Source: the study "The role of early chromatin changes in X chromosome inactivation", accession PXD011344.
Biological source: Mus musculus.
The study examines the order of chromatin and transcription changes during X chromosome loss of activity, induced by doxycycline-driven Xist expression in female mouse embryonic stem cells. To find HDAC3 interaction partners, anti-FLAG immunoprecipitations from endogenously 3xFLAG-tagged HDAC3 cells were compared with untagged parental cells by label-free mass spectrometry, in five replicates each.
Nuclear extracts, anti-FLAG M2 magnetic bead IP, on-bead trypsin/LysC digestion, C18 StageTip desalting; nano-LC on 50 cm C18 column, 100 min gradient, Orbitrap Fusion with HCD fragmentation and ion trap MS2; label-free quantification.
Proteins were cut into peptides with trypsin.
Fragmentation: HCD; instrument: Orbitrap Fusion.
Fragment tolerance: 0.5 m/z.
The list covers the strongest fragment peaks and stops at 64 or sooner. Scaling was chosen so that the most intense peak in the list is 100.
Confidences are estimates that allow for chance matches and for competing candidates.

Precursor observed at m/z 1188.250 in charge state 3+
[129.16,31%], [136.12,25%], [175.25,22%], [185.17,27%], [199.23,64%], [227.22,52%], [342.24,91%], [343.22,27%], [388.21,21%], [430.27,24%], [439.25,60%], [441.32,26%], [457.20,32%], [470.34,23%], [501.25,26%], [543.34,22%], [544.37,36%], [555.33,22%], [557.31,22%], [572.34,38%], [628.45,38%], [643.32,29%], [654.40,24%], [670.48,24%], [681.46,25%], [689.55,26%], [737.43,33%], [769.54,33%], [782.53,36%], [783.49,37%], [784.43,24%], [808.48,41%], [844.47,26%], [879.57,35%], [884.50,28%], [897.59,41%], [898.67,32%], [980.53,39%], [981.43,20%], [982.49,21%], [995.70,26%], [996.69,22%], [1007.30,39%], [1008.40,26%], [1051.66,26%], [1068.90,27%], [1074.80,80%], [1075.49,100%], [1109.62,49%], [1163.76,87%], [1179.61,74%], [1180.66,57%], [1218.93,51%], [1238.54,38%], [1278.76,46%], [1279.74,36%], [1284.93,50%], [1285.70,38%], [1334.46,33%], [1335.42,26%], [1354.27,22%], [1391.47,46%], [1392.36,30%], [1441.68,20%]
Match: LLDPEDVNVDQPDEKSIITYVATYYHYFSK
Reliability: 0.99
Modified residues: none
Monoisotopic mass: 3561.7191 Da
Backbone bonds with an ion: 12 of 29
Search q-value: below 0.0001
Protein's organism: Mus musculus
Precursor neutral mass: 3561.728 Da
Peak identities:
y1-H2O+ 129.16
Y immonium 136.12
a2+ 199.23
b2+ 227.22
b3+ 342.24
b4+ 439.25
y4+ 544.37
y5+ 681.46
b7+ 782.53
y6+ 844.47
b9+ 995.70
y7+ or b26+++ 1007.30
y27+++ 1074.80
y9+ 1179.61
y9+ isotope 1180.66
b11+ 1238.54
y10+ or b23++ 1278.76
y21++ 1284.93
y22++ 1334.46
y23++ 1391.47
y11+ 1441.68